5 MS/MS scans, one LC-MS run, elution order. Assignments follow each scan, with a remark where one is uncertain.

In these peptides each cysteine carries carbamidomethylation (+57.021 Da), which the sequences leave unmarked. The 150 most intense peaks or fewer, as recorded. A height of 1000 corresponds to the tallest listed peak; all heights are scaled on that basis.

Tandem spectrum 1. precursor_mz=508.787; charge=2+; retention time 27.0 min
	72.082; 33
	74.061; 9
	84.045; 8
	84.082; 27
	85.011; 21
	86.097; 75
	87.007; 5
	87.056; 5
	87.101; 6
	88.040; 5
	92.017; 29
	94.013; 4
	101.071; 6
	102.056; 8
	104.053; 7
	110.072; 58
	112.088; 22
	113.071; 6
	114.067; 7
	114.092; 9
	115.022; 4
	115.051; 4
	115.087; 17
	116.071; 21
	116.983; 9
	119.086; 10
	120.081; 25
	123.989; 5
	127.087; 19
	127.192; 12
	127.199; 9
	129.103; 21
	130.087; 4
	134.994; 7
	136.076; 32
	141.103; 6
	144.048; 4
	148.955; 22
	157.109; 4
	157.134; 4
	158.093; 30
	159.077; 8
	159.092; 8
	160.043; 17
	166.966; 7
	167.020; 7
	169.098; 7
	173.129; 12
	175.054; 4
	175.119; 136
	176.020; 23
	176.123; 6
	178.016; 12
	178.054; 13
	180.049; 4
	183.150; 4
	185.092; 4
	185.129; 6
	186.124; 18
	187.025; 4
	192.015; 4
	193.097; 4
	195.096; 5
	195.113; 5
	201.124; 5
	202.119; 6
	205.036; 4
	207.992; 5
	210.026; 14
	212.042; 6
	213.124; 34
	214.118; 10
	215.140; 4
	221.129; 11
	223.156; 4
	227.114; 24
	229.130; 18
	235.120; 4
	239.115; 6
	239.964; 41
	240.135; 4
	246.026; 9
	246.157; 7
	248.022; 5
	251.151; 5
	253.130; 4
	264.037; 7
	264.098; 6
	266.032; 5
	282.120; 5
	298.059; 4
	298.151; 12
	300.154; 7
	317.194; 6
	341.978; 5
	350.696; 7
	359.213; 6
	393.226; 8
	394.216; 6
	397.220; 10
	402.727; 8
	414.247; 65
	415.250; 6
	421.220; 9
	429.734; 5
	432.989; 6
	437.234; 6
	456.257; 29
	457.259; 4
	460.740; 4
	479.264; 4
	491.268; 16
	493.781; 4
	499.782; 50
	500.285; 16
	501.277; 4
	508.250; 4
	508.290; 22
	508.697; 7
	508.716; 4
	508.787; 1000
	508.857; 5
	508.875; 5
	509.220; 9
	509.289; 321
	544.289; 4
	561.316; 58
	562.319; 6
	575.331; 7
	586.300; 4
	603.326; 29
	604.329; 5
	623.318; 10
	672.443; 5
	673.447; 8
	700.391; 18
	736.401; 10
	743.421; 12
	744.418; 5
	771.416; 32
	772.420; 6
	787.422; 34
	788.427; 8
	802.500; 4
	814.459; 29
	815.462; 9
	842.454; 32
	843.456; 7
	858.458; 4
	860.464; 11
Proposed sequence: no peptide assigned
Observed mass: 1015.559 Da

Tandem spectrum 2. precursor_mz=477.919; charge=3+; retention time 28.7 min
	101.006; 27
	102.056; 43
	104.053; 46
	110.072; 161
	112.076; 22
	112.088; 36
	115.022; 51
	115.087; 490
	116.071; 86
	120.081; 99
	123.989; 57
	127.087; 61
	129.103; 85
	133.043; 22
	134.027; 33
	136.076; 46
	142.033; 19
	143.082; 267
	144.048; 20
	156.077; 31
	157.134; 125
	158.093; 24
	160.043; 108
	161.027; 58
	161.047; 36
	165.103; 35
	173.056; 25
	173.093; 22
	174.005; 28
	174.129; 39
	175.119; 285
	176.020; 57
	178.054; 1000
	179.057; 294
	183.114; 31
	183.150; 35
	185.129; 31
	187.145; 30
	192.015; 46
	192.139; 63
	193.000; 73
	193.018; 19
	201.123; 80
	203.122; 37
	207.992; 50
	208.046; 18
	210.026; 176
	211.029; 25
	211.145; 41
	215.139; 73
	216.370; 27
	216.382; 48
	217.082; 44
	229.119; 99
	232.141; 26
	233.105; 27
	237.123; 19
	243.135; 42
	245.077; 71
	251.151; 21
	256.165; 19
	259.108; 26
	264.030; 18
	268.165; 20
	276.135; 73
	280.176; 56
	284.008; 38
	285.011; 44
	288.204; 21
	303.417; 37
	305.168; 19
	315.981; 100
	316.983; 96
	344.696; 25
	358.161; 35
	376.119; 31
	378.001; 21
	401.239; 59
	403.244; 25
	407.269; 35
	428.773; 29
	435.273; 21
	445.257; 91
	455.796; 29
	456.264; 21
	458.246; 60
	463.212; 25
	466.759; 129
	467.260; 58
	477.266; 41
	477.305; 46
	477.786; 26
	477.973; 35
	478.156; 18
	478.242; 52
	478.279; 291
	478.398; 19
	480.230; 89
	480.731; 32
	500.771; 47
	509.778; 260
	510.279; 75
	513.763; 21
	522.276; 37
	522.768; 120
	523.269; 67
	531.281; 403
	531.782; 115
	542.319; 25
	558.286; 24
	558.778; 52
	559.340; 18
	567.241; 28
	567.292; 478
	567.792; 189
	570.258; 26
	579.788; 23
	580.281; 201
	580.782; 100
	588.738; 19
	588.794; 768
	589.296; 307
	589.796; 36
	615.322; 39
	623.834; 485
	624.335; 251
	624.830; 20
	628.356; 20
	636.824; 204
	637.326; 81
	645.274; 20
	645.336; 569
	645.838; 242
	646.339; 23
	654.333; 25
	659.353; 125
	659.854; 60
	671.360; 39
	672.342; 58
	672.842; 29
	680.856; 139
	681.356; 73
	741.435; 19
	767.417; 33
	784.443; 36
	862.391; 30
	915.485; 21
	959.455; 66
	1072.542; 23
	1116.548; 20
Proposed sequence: AALDEMIERGK(carb)R (confidence 0.90)
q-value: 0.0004
Observed mass: 1430.735 Da
Residues the ladder does not order: G10-K11
Marked peaks: 175.12: y1, 403.24: y3, 559.34: y4, 280.18: y4²⁺, 344.70: y5²⁺, 401.24: y6²⁺, 466.76: y7²⁺, 531.28: y8²⁺, 588.79: y9²⁺, 645.34: y10²⁺, 680.86: y11²⁺, 143.08: b2, 256.17: b3, 158.09: y1-NH3, 165.10: y2-NH3²⁺, 542.32: y4-NH3, 671.36: y5-NH3, 784.44: y6-NH3, 915.49: y7-NH3, 458.25: y7-NH3²⁺, 522.28: y8-H2O²⁺, 522.77: y8-NH3²⁺, 579.79: y9-H2O²⁺, 580.28: y9-NH3²⁺, 636.82: y10-NH3²⁺, 672.34: y11-NH3²⁺, 115.09: a2, 157.13: int. AL-CO, 185.13: int. AL, 201.12: int. LD-CO, 215.14: int. IE-CO, 217.08: int. DE-CO, 229.12: int. LD, 243.14: int. IE, 245.08: int. DE, 358.16: int. LDE, 376.12: int. DEM, 102.06: E immonium, 104.05: M immonium, 112.09: R-NH3 immonium, 467.26: y7²⁺ iso1, 523.27: y8-NH3²⁺ iso1, 531.78: y8²⁺ iso1, 580.78: y9-NH3²⁺ iso1, 589.30: y9²⁺ iso1, 589.80: y9²⁺ iso2, 637.33: y10-NH3²⁺ iso1, 645.84: y10²⁺ iso1, 646.34: y10²⁺ iso2, 672.84: y11-NH3²⁺ iso1, 681.36: y11²⁺ iso1

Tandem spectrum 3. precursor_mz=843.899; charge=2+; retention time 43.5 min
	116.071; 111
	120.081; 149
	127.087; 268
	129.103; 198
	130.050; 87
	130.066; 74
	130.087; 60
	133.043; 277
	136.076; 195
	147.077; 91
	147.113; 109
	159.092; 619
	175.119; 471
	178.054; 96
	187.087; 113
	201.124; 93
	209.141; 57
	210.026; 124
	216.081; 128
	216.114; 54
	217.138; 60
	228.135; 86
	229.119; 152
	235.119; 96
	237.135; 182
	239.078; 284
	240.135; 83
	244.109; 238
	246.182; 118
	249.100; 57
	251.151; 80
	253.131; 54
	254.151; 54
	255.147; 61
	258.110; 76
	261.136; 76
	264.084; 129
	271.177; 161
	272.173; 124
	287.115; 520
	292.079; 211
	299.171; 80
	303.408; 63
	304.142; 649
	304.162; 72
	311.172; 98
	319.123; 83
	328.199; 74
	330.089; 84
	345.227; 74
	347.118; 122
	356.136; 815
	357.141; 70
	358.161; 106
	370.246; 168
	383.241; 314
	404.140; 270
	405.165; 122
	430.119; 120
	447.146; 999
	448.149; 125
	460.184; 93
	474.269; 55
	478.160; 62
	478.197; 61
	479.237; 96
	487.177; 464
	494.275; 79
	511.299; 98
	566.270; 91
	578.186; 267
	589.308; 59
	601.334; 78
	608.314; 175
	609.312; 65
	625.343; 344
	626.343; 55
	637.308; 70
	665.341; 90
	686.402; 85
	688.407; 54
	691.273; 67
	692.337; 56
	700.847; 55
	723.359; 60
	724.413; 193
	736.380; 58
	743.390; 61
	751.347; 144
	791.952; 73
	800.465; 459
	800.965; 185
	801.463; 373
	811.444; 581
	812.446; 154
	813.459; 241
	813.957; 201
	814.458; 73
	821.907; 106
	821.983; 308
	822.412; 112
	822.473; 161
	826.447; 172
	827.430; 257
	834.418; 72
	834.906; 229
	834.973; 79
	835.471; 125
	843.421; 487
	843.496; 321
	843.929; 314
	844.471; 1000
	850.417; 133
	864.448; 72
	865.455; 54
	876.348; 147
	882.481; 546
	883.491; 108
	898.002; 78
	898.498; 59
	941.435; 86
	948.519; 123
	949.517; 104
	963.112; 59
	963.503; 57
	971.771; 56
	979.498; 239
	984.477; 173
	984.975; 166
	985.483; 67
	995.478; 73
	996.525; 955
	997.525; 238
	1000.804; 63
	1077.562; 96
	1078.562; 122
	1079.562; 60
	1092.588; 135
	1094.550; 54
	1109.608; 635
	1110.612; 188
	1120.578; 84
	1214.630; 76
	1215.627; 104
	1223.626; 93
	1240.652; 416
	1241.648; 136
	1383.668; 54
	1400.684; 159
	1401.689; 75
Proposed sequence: (carb)-GWCMLNASVNQHVK (confidence 0.85)
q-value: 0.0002
Observed mass: 1685.783 Da
Residues the ladder does not order: G1-W2
Marked peaks: 147.11: y1, 246.18: y2, 383.24: y3, 511.30: y4, 625.34: y5, 724.41: y6, 811.44: y7, 882.48: y8, 996.53: y9, 1109.61: y10, 1240.65: y11, 1400.68: y12, 700.85: y12²⁺, 287.12: b2, 447.15: b3, 578.19: b4, 691.27: b5, 876.35: b7, 129.10: y1-H2O, 130.09: y1-NH3, 494.28: y4-NH3, 608.31: y5-NH3, 979.50: y9-NH3, 1092.59: y10-NH3, 1223.63: y11-NH3, 692.34: y12-NH3²⁺, 209.14: int. HV-CO, 228.14: int. LN, 237.14: int. HV, 264.08: int. CM-CO, 292.08: int. CM, 299.17: int. LNA, 319.12: int. WC-CO, 347.12: int. WC, 405.17: int. CML, 478.16: int. WCM, 479.24: int. VNQH, 133.04: C(cam) immonium, 159.09: W immonium, 448.15: b3 iso1, 609.31: y5-NH3 iso1, 626.34: y5 iso1, 812.45: y7 iso1, 883.49: y8 iso1, 997.53: y9 iso1, 1110.61: y10 iso1, 1241.65: y11 iso1, 1401.69: y12 iso1

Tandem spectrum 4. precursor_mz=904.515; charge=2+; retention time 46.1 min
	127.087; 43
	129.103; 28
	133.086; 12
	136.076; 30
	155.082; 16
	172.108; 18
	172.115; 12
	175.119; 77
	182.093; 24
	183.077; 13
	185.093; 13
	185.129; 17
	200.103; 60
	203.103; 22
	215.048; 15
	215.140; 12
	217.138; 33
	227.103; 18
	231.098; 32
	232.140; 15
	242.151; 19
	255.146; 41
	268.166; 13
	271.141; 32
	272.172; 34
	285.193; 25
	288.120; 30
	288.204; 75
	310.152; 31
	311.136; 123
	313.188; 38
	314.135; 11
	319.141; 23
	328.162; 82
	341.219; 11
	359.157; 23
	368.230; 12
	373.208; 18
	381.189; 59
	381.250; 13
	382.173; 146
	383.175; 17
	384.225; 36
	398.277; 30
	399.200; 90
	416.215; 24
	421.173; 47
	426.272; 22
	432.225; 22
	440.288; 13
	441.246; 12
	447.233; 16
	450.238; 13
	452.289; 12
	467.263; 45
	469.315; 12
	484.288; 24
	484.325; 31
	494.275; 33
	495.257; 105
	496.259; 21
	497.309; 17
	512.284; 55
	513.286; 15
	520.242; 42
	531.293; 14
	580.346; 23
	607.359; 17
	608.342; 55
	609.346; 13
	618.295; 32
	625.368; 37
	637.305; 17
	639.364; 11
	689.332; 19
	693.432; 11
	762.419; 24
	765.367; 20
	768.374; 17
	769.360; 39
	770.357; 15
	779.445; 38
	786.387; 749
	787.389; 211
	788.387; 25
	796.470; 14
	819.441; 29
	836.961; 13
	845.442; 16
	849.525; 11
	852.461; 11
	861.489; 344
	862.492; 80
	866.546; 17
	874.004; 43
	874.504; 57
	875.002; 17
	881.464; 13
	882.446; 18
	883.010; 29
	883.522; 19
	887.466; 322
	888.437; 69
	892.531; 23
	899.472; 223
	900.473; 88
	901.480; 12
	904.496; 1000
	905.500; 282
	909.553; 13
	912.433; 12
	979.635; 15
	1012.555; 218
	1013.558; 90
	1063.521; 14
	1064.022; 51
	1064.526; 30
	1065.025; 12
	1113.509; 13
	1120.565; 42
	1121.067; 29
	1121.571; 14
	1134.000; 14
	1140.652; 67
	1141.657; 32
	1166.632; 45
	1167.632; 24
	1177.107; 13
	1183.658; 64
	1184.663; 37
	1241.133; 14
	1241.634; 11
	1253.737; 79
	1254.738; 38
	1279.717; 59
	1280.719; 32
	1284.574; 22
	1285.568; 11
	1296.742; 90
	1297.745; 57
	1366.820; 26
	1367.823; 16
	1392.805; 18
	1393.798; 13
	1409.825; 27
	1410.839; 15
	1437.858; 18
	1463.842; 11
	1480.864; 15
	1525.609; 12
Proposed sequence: QAQAILK(carb)LLPAGNSQGR (confidence 0.90)
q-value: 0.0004
Observed mass: 1807.015 Da
Residues the ladder does not order: Q1-A2, G12-N13, S14-Q15
Marked peaks: 175.12: y1, 232.14: y2, 447.23: y4, 618.30: y6, 689.33: y7, 786.39: y8, 899.47: y9, 450.24: y9²⁺, 1012.56: y10, 1183.66: y11, 1296.74: y12, 1409.83: y13, 1480.86: y14, 200.10: b2, 328.16: b3, 399.20: b4, 512.28: b5, 625.37: b6, 796.47: b7, 909.55: b8, 768.37: y8-H2O, 769.36: y8-NH3, 881.46: y9-H2O, 882.45: y9-NH3, 1166.63: y11-NH3, 1279.72: y12-NH3, 1392.81: y13-NH3, 1463.84: y14-NH3, 182.09: b2-H2O, 183.08: b2-NH3, 310.15: b3-H2O, 311.14: b3-NH3, 381.19: b4-H2O, 382.17: b4-NH3, 494.28: b5-H2O, 495.26: b5-NH3, 607.36: b6-H2O, 608.34: b6-NH3, 779.45: b7-NH3, 892.53: b8-NH3, 172.11: a2, 484.29: a5, 185.13: int. AI, 271.14: int. AQA, 285.19: int. LK(carb), 313.19: int. QAI, 384.23: int. AQAI, 398.28: int. ILK(carb), 426.27: int. QAIL, 469.32: int. AILK(carb), 383.18: b4-NH3 iso1, 496.26: b5-NH3 iso1, 513.29: b5 iso1, 609.35: b6-NH3 iso1, 770.36: y8-NH3 iso1, 787.39: y8 iso1, 788.39: y8 iso2, 900.47: y9 iso1, 901.48: y9 iso2, 1013.56: y10 iso1, 1167.63: y11-NH3 iso1, 1184.66: y11 iso1, 1280.72: y12-NH3 iso1, 1297.75: y12 iso1, 1393.80: y13-NH3 iso1, 1410.84: y13 iso1

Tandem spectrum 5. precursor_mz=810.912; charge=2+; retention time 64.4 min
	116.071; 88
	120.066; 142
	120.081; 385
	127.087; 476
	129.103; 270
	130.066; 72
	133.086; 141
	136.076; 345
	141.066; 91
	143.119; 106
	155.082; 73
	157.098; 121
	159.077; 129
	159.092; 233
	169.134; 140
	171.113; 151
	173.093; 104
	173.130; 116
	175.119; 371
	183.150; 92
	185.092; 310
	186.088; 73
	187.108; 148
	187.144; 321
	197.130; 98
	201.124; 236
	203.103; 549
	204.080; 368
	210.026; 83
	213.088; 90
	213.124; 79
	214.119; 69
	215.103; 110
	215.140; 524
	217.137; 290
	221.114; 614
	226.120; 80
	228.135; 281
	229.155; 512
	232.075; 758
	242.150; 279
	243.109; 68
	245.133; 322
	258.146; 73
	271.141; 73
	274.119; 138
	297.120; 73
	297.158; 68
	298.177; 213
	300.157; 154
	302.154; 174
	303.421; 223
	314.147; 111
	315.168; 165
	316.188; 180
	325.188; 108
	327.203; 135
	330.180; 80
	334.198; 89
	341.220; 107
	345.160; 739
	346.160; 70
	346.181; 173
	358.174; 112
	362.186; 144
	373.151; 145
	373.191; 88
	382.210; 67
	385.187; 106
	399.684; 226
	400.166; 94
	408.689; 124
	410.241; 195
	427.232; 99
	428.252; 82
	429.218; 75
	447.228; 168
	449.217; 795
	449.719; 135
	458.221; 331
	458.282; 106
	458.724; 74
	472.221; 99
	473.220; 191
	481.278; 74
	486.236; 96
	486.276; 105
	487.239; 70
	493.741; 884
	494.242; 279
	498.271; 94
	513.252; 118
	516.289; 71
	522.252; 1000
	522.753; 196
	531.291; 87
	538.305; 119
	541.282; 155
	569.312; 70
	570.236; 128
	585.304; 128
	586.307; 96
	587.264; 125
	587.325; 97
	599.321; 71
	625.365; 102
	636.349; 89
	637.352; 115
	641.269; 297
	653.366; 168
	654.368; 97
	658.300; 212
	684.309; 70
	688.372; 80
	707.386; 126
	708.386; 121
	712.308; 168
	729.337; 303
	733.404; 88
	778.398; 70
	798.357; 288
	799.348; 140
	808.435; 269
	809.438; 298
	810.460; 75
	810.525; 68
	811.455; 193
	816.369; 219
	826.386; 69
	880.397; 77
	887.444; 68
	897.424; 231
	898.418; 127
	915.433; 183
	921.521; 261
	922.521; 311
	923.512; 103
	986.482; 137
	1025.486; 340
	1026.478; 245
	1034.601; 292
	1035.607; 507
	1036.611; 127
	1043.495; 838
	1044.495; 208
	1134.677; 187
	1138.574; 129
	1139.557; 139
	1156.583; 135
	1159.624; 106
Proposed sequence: CALQNAASVAGLMLTT (confidence 0.99)
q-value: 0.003
Observed mass: 1619.809 Da
Peptide ends: one end was not made by the enzyme
Residues the ladder does not order: C1-A2
Marked peaks: 120.07: y1, 221.11: y2, 334.20: y3, 232.08: b2, 345.16: b3, 473.22: b4, 587.26: b5, 658.30: b6, 729.34: b7, 816.37: b8, 915.43: b9, 986.48: b10, 1043.50: b11, 1156.58: b12, 203.10: y2-H2O, 316.19: y3-H2O, 447.23: y4-H2O, 688.37: y7-H2O, 570.24: b5-NH3, 641.27: b6-NH3, 712.31: b7-NH3, 798.36: b8-H2O, 799.35: b8-NH3, 897.42: b9-H2O, 1025.49: b11-H2O, 1138.57: b12-H2O, 1139.56: b12-NH3, 204.08: a2, 887.44: a9, 228.14: int. VAG, 242.15: int. AGL, 258.15: int. ASV, 302.15: int. GLM, 314.15: int. QNA, 315.17: int. SVAG, 341.22: int. VAGL, 346.18: int. MLT, 373.19: int. AGLM, 385.19: int. QNAA, 427.23: int. ALQN, 346.16: b3 iso1, 1044.50: b11 iso1

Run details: Sample source (organism): Candidatus Nitrospira inopinata. Digestion protease: trypsin. MS/MS on Q Exactive HF, fragmentation by HCD.